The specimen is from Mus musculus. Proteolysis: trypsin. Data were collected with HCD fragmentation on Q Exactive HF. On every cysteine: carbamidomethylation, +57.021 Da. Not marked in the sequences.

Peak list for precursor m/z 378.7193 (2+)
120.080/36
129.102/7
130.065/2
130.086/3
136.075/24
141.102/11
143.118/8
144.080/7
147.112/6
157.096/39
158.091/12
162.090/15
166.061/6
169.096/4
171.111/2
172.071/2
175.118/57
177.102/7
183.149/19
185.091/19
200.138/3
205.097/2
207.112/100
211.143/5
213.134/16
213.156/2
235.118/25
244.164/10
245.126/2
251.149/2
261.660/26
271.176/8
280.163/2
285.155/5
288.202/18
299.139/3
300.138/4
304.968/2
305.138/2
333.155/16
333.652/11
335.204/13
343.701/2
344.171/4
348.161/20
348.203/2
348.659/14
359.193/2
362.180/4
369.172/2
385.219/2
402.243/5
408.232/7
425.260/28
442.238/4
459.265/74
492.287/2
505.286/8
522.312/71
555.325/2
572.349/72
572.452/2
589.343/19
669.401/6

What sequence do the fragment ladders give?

For precursor m/z 378.7193 and charge 2+: neutral mass 755.424 Da.

y ladder, starting at 19.018 for water plus a proton, read from the C-terminus:
y1 175.118: +156.100 = R
y2 288.202: +113.084 = L/I
y3 402.243: +114.041 = N
y4 459.265: +57.022 = G
y5 572.349: +113.084 = L/I
y6 669.401: +97.052 = P
From the final y ion to the full peptide (MH+): 87.03 = S

Answer: the peptide is SPLGNIR, with calculated mass 755.429 Da. The mass differences alone cannot distinguish L from I.

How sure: almost certain, 99%
Annotation: 157.096 is a2; 158.091 is y1-NH3; 175.118 is y1; 185.091 is b2; 271.176 is y2-NH3; 280.163 is b3-H2O; 285.155 is int. LGN; 288.202 is y2; 335.204 is y6^2; 385.219 is y3-NH3; 402.243 is y3; 442.238 is y4-NH3; 459.265 is y4; 555.325 is y5-NH3; 572.349 is y5; 669.401 is y6